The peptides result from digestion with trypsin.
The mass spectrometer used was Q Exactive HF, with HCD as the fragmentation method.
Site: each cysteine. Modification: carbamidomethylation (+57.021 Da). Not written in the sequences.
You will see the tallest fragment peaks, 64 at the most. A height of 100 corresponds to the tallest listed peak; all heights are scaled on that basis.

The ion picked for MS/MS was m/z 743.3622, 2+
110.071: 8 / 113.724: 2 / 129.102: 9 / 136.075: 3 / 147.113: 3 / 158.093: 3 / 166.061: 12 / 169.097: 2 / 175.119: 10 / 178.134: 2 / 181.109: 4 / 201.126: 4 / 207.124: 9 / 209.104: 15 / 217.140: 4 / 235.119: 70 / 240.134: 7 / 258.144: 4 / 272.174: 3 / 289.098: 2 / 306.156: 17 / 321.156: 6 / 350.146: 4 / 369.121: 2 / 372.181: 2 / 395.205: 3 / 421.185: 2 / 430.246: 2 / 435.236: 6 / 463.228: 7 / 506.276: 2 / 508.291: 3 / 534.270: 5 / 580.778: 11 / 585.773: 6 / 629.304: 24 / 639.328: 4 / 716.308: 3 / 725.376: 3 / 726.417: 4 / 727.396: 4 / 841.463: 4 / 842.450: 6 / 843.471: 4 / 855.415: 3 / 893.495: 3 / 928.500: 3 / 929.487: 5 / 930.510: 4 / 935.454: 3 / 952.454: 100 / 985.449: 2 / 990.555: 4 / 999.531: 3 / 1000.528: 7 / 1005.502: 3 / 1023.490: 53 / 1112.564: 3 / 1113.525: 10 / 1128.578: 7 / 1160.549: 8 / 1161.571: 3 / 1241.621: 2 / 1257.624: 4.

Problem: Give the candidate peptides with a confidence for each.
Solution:
1) IDPHAPSEMLYGR [confident]

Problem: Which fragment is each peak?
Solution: 110.071: imm H, 136.075: imm Y, 158.093: y1-NH3, 169.097: AP internal, 175.119: y1, 181.109: HA-CO internal, 201.126: a2, 207.124: PH-CO internal, 209.104: HA internal, 235.119: PH internal, 306.156: PHA internal, 350.146: DPH internal, 395.205: y3, 421.185: DPHA internal, 435.236: a4, 463.228: b4, 508.291: y4, 534.270: b5, 580.778: y10++, 629.304: y11++, 639.328: y5, 855.415: y7, 952.454: y8, 1023.490: y9, 1160.549: y10, 1257.624: y11

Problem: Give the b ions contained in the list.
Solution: b4 and b5.

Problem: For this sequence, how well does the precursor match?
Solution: Calculated m/z 743.3614 implies an error of +1.1 ppm.

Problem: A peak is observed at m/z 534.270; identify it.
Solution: That peak, m/z 534.270, is b5: the first 5 residues (IDPHA), charge 1+.